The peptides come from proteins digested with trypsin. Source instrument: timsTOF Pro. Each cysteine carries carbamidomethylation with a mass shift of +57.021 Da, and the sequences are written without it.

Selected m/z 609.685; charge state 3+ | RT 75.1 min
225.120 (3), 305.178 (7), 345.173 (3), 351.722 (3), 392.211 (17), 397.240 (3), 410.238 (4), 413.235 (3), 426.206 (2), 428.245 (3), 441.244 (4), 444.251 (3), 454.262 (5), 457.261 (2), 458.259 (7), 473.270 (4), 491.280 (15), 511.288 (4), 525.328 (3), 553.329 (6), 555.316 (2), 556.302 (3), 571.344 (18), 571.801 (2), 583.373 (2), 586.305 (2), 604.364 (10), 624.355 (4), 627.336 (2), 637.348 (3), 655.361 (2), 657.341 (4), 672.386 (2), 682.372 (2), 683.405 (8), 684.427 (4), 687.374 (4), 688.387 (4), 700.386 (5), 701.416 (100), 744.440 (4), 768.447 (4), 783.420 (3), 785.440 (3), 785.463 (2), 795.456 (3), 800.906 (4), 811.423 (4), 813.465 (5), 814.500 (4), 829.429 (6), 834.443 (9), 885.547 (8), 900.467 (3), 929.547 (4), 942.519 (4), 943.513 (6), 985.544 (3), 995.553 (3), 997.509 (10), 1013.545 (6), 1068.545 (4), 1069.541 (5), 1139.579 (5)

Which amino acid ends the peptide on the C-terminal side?
It is lysine (K).

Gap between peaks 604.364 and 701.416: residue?
For a gap of 97.052, the match is proline (P), with residue mass 97.053.

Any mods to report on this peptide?
No, there is none to report.

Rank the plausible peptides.
IDKTIIEEAIPIVSGTK
Match probability: 0.99

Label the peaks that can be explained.
- y3+, 305.178
- internal-DKT, 345.173
- y4+, 392.211
- internal-PIVS, 397.240
- internal-PIVSG, 454.262
- internal-TIIE, 457.261
- b4+, 458.259
- y5-H2O+, 473.270
- y5+, 491.280
- b5-H2O+, 553.329
- b5+, 571.344
- y6+, 604.364
- y7-H2O+, 683.405
- b6+, 684.427
- y7+, 701.416
- b7-H2O+, 795.456
- b7+, 813.465
- y8+, 814.500
- y9+, 885.547
- b8+, 942.519
- b9+, 1013.545
Likely also present: LLGYQLAAYFDKPTAR, charge 3, m/z 609.66; its peaks: y6+ 687.374, y7+ 834.443, y8+ 997.509, y9+ 1068.545, y10+ 1139.579